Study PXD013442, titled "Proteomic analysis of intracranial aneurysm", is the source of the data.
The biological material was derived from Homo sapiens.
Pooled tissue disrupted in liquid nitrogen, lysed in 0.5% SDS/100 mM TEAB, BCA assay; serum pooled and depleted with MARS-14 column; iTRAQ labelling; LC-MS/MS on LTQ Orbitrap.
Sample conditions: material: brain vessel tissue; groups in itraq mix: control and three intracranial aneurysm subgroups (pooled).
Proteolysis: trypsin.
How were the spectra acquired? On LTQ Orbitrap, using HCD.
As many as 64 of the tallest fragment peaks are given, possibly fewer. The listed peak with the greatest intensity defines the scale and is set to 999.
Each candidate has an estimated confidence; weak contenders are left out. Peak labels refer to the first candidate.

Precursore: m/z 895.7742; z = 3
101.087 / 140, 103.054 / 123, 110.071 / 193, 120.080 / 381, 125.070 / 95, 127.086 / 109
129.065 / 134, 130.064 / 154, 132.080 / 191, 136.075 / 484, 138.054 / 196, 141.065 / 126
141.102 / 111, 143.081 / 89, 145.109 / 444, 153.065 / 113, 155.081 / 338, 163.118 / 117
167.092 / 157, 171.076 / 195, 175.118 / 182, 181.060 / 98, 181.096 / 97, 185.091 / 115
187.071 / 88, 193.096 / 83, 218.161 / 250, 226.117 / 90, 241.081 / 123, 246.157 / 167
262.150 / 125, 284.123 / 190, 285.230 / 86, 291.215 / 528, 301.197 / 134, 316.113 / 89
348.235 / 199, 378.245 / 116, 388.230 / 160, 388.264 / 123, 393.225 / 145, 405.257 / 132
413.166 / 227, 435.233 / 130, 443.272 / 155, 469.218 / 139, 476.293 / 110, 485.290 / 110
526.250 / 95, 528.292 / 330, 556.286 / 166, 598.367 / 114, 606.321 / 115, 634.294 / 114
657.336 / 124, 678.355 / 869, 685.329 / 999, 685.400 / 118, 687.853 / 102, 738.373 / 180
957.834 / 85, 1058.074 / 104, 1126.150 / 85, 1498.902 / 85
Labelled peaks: 120.080 = imm F, 136.075 = imm Y, 145.109 = whole tag, 175.118 = y1, 218.161 = a1, 246.157 = b1, 262.150 = y2, 284.123 = int EPG, 316.113 = int GEE, 393.225 = b2, 413.166 = int EPGE, 526.250 = int PGEEI, 528.292 = a3, 556.286 = b3, 606.321 = y9 2+, 657.336 = a4, 678.355 = y6, 685.329 = b4, 687.853 = y10 2+, 738.373 = y11 2+
Match: (itraq4)-TFYEPGEEITYSC(pam)K(itraq4)PGYVSR
Chance of being right: 75%
Close rivals: none in contention
Observed mass: 2684.301 Da